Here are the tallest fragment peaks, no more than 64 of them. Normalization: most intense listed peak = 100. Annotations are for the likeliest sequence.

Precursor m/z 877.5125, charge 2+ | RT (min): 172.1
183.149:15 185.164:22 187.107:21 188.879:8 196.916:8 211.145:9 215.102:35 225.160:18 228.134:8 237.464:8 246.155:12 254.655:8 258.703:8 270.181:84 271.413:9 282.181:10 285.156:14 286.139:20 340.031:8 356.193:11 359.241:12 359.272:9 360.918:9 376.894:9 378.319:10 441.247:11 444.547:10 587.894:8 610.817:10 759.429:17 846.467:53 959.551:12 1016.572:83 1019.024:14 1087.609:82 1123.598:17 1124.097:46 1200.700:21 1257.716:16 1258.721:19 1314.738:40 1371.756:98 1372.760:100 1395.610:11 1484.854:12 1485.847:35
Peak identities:
| m/z | ion |
|---|---|
| 228.134 | IGG internal |
| 246.155 | y2 |
| 270.181 | b3 |
| 285.156 | IGGG internal |
| 359.241 | y3 |
| 759.429 | y7 |
| 846.467 | y8 |
| 959.551 | y9 |
| 1016.572 | y10 |
| 1087.609 | y11 |
| 1200.700 | y12 |
| 1257.716 | y13 |
| 1258.721 | y13+i |
| 1314.738 | y14 |
| 1371.756 | y15 |
| 1372.760 | y15+i |
| 1484.854 | y16 |
Call: AVVIGGGLAGISSALELAR 99%
PTMs: none
Calculated mass: 1753.0098 Da
Precursor error: +0.4 ppm
Share of listed intensity explained: 62%
Cleavages seen: 12 of 18
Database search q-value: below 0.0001
Protein: Carotenoid phi-ring synthase (crtU, Q8KFK3)
Stretches of unproven order: A1-V3, S13-E16, A18-R19

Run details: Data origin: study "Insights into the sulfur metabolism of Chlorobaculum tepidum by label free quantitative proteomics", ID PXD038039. This one is from Chlorobaculum tepidum TLS. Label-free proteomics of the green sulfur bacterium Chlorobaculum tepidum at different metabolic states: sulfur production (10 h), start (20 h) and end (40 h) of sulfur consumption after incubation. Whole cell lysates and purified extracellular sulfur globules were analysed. The sample: material: whole cell lysate; time: 40 hours post incubation. The digestion used trypsin. Acquired with HCD fragmentation.